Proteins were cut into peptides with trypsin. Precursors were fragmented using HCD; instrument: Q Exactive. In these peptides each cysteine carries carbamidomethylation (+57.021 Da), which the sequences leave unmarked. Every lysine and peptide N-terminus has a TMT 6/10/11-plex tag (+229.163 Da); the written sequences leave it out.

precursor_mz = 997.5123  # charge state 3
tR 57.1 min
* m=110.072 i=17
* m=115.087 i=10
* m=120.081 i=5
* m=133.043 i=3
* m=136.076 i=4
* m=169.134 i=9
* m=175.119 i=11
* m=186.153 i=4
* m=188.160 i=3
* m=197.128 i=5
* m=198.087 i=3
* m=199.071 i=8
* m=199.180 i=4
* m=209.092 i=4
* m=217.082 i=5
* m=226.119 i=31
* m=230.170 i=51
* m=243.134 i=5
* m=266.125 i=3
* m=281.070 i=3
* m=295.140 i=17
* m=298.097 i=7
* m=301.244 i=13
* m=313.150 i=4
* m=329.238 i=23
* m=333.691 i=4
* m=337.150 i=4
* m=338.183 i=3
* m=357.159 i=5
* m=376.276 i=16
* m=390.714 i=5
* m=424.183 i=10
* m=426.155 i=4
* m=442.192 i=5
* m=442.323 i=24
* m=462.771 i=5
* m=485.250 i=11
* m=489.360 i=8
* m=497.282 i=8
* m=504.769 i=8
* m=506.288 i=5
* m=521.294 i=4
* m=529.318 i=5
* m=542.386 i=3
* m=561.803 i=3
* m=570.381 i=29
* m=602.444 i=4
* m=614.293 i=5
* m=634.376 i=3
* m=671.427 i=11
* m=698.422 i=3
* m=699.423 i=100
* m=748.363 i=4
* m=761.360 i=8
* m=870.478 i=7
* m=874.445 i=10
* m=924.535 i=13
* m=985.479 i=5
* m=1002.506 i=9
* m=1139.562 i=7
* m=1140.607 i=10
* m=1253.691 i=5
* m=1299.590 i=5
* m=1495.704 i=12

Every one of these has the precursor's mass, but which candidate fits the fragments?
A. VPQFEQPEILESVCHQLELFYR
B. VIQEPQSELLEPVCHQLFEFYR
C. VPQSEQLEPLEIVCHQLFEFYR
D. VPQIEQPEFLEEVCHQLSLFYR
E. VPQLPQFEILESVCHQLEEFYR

The answer is B. b and y ions matched to peaks: 5 for A, 18 for B, 12 for C, 7 for D and 6 for E.

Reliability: 0.99
Peak identities: 110.072 imm(H), 120.081 imm(F), 133.043 imm(C(cam)), 136.076 imm(Y), 169.134 internal-PV-28, 175.119 y1, 197.128 internal-PV, 199.071 internal-SE-18, 217.082 internal-SE, 226.119 internal-PQ, 230.170 whole tag, 243.134 internal-EL, 266.125 internal-HQ, 295.140 internal-PQS-18, 298.097 internal-CH, 301.244 a1, 313.150 internal-PQS, 329.238 b1, 338.183 y2, 357.159 internal-PVC, 426.155 internal-CHQ, 442.192 internal-EPQS, 442.323 b2, 485.250 y3, 542.386 a3, 570.381 b3, 614.293 y4, 671.427 a4, 699.423 b4, 748.363 y11^2, 761.360 y5, 874.445 y6, 924.535 b6, 985.479 y7-17, 1002.506 y7, 1139.562 y8, 1140.607 b8, 1253.691 b9, 1299.590 y9, 1495.704 y11